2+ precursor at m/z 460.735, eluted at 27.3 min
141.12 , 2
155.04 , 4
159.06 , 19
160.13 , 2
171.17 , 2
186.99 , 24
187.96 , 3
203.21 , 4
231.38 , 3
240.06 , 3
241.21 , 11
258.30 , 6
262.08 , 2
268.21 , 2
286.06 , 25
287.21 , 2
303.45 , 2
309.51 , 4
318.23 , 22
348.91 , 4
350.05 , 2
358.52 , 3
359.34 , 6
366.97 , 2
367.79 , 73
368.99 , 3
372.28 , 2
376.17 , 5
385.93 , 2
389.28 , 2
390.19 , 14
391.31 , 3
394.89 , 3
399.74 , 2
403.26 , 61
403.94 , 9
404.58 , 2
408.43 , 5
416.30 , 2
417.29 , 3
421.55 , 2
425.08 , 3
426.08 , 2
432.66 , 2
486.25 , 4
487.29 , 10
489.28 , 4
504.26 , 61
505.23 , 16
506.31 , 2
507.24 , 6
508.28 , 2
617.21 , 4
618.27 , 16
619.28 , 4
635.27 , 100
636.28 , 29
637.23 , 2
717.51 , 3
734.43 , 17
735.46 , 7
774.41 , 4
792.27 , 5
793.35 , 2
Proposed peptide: DAVMNSRK
Confidence: 99%
Modified residues: none; Elemental formula: C36H65N13O13S; Calculated mass: 919.4546 Da; Matched intensity: 78%; Bond coverage: 6 of 7; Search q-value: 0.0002; Protein's organism: Schizosaccharomyces pombe; Residues the ladder does not order: S6-R7
Interpreted peaks:
| m/z | ion |
|---|---|
| 159.06 | a2+ |
| 186.99 | b2+ |
| 286.06 | b3+ |
| 318.23 | y5++ |
| 367.79 | y6++ |
| 372.28 | y3-H2O+ |
| 390.19 | y3+ |
| 391.31 | y3+ isotope |
| 403.26 | y7++ |
| 486.25 | y4-H2O+ |
| 487.29 | y4-NH3+ |
| 504.26 | y4+ |
| 505.23 | y4+ isotope |
| 617.21 | y5-H2O+ |
| 618.27 | b6+ or y5-NH3+ |
| 635.27 | y5+ |
| 636.28 | y5+ isotope |
| 734.43 | y6+ |
| 735.46 | y6+ isotope |
| 774.41 | b7+ |

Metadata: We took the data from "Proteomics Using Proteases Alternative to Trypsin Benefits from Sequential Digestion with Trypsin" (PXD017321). Sample organism: Schizosaccharomyces pombe OY26. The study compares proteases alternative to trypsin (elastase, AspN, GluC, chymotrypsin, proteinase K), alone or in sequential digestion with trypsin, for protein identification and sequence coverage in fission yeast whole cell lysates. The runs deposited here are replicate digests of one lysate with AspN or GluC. Recorded for this sample: strain: oy26; material: whole cell lysate; extract: in-gel digest with AspN. Proteins were subjected to digestion with Asp-N. Fragmentation by CID; spectra measured on LTQ Orbitrap Elite. MS2 resolution: low (0.5 m/z tolerance).